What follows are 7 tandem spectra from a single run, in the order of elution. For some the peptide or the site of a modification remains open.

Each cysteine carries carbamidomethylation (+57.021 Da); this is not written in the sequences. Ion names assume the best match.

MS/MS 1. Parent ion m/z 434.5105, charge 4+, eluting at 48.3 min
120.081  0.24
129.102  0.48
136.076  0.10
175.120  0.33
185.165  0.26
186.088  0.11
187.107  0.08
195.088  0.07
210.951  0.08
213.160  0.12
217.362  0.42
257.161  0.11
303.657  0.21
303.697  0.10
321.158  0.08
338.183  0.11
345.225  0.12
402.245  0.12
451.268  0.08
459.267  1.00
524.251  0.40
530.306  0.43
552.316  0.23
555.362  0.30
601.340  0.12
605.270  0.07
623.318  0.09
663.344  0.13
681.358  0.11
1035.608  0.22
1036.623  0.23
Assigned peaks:
175.120  y_1
345.225  y_3
402.245  y_4
459.267  y_5
530.306  y_6
601.340  y_7
213.160  b_2
1035.608  b_11
257.161  y_2-NH3
185.165  a_2
186.088  int. GAG
Leading candidate: VLLKPAVEGAGVAAGGAVR, probability 0.90
Chemical formula: C77H135N23O22; Backbone bonds with an ion: 8 of 18; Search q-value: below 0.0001; Source protein: Small ribosomal subunit protein uS5 (rpsE, P59125); Protein positions: 93-111; Species: Streptococcus mutans

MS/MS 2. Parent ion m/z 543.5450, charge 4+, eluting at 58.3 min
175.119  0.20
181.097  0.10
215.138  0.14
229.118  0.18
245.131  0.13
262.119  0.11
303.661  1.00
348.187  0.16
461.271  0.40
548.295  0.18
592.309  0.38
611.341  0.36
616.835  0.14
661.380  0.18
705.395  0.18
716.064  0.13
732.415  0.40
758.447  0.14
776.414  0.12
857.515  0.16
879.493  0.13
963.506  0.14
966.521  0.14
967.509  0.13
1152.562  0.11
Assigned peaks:
348.187  y_3
461.271  y_4
592.309  y_5
705.395  y_6
616.835  b_11++
Leading candidate: KKYTQSNIPTAYALMLSNK, probability 0.90
Chemical formula: C97H159N25O29S; Backbone bonds with an ion: 5 of 18; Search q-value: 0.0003; Source protein: Glucosyltransferase-S (gtfD, P49331); Protein positions: 629-647; Species: Streptococcus mutans

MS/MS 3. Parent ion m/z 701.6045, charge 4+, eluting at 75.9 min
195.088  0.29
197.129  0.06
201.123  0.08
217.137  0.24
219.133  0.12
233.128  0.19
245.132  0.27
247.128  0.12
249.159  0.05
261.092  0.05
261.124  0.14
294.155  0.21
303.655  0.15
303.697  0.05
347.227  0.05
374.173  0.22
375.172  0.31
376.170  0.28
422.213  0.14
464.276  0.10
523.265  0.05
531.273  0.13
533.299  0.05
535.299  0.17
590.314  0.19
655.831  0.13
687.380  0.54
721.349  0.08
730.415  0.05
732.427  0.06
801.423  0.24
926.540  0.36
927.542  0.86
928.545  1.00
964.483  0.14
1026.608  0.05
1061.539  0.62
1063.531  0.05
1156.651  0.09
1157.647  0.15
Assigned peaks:
347.227  y_3
687.380  y_6
801.423  y_7
964.483  y_8
1061.539  y_9
531.273  y_9++
195.088  b_2
294.155  b_3
422.213  b_4
535.299  b_5
590.314  b_11++
655.831  b_12++
721.349  b_13++
Leading candidate: GHVQITDKSNVMMTSIPYNPGWTVK, probability 0.99
Chemical formula: C124H195N33O37S2; Backbone bonds with an ion: 12 of 24; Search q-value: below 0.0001; Source protein: YfhO family protein (IGS65_007125, A0AAX1K1T0); Protein positions: 883-907; Species: Streptococcus mutans

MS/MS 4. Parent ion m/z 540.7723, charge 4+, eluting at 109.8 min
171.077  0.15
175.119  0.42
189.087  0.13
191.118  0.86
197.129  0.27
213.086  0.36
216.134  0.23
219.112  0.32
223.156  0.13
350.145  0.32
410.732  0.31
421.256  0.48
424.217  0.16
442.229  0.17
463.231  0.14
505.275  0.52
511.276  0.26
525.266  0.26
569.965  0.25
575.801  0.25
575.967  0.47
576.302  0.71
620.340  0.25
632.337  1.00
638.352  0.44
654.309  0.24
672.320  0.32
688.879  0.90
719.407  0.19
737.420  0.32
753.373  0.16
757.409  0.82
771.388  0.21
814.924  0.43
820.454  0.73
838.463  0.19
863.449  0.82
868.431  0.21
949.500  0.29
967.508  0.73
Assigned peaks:
175.119  y_1
421.256  y_3
511.276  y_8++
575.801  y_9++
632.337  y_10++
688.879  y_11++
757.409  y_12++
505.275  y_12+++
814.924  y_13++
863.449  y_14++
575.967  y_14+++
219.112  b_2
191.118  a_2
213.086  int. DP
350.145  int. PDH
463.231  int. PDHI
576.302  y_14+++ 13C
Leading candidate: FATDPDHIIESLREDFVR, probability 0.99
Chemical formula: C96H146N26O31; Backbone bonds with an ion: 10 of 17; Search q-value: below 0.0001; Source protein: Chromosome partition protein Smc (smc, A0AAX1K2Y6); Protein positions: 370-387; Species: Streptococcus mutans

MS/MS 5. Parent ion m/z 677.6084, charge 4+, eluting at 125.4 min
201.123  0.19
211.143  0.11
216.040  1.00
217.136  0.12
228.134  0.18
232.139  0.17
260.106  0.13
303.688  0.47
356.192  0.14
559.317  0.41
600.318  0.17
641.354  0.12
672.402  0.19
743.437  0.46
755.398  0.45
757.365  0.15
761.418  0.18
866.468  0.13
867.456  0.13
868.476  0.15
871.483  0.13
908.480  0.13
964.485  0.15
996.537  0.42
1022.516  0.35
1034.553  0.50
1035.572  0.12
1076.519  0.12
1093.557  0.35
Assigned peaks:
761.418  y_6
908.480  y_7
1022.516  y_8
1093.557  y_9
757.365  y_13++
600.318  b_5
1076.519  y_9-NH3
217.136  a_2
356.192  int. LNQ
Leading candidate: MLLNQIAPSILAADYANFESELKR, probability 0.90
Chemical formula: C121H195N31O37S; Backbone bonds with an ion: 6 of 23; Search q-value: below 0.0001; Source protein: Ribulose-phosphate 3-epimerase (rpe, A0AAX1K1K1); Protein positions: 1-24; Species: Streptococcus mutans

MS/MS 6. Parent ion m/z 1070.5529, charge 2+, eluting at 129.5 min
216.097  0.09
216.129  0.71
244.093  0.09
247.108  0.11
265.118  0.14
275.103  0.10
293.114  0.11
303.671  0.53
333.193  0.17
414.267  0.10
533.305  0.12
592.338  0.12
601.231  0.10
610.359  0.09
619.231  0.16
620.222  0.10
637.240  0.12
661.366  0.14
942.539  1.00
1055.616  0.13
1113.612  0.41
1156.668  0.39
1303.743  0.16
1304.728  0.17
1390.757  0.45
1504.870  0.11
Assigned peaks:
333.193  y_2
533.305  y_4
661.366  y_6
942.539  y_9
1055.616  y_10
1156.668  y_11
1303.743  y_12
1390.757  y_13
293.114  b_2
637.240  b_5
275.103  b_2-H2O
619.231  b_5-H2O
620.222  b_5-NH3
265.118  a_2
216.097  int. NT
244.093  int. EN
Leading candidate: EYENTLSFTLPALGASIWK, probability 0.99
Chemical formula: C100H150N22O30; Backbone bonds with an ion: 10 of 18; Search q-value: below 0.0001; Source protein: 1,4-alpha-glucan branching enzyme GlgB (glgB, Q8DT52); Protein positions: 603-621; Species: Streptococcus mutans

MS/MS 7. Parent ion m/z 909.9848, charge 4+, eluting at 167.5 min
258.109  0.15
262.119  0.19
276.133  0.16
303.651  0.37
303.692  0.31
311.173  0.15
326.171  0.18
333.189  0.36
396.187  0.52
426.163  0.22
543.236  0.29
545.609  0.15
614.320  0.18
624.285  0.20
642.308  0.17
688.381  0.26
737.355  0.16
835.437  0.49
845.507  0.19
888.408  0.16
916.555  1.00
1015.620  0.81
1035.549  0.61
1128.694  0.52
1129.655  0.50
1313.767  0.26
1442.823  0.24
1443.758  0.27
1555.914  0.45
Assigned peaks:
845.507  y_7
916.555  y_8
1015.620  y_9
1128.694  y_10
1313.767  y_12
1442.823  y_13
1555.914  y_14
396.187  b_4-H2O
262.119  int. FN
276.133  int. FQ
Leading candidate: ENLGMVFQSFNLFNNLNVLENAIVAQTTVLKR, probability 0.60

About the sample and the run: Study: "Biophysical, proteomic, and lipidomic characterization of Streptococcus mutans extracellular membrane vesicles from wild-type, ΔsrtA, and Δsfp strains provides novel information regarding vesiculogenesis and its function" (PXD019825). Organism(s): Streptococcus mutans serotype C. Experimental condition: material: cytoplasmic membrane; medium: Terleckyj defined medium; genotype: wild type. Proteins were digested with trypsin. Measured on Q Exactive HF.